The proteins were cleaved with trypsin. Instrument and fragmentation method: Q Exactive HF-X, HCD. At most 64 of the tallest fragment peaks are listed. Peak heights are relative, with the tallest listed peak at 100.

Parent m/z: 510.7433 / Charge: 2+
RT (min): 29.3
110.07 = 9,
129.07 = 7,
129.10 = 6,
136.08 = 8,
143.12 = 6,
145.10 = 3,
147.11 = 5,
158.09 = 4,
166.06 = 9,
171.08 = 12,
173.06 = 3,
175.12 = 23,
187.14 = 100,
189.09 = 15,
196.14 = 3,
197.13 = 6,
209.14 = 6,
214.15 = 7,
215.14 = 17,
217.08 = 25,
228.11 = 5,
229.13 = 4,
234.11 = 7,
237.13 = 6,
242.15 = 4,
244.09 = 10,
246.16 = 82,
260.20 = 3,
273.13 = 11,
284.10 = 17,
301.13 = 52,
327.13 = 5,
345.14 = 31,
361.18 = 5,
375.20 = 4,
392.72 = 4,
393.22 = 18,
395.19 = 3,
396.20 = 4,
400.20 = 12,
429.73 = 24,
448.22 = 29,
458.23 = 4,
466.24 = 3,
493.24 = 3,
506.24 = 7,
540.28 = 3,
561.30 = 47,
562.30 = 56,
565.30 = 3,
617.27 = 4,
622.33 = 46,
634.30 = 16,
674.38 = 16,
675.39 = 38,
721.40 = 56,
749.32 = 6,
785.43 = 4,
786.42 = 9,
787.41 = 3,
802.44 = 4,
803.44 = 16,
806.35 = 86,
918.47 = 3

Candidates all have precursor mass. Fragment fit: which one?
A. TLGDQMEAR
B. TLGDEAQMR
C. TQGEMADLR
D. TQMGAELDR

A

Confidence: confident
Fragment annotation: 158.09 [y1-NH3], 175.12 [y1], 187.14 [a2], 197.13 [b2-H2O], 215.14 [b2], 229.13 [y2-NH3], 246.16 [y2], 375.20 [y3], 506.24 [y4], 617.27 [y5-NH3], 634.30 [y5], 749.32 [y6], 806.35 [y7]